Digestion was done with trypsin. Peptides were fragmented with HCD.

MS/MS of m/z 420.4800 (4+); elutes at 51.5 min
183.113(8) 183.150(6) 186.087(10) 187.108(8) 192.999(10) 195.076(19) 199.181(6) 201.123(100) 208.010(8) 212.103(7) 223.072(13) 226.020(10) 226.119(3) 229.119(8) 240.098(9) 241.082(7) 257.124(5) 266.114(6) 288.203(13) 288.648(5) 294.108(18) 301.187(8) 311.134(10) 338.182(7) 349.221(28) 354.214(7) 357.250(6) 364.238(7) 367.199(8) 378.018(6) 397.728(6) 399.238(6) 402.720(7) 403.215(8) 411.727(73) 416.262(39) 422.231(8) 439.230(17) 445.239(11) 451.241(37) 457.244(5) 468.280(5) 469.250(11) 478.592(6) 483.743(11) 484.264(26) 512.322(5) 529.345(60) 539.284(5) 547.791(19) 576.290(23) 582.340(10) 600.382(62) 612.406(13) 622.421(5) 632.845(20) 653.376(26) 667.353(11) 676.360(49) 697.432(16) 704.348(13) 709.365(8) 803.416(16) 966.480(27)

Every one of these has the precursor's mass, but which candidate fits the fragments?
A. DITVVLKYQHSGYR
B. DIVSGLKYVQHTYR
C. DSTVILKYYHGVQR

It is B, DIVSGLKYVQHTYR. Matched b and y ions: 4 for A, 15 for B and 0 for C.

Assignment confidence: high, 99%
Labelled peaks:
y2 +YR 338.182
y3 +T 439.230
y4 +H 576.290
y4(2+) 288.648
y5 +Q 704.348
y6 +V 803.416
y7 +Y 966.480
y7(2+) 483.743
y8(2+) +K 547.791
y10(2+) +GL 632.845
y10(3+) 422.231
y11(2+) +S 676.360
y11(3+) 451.241
y12(3+) +V 484.264
b2 +DI 229.119
y11-H2O(2+) 667.353
a2 201.123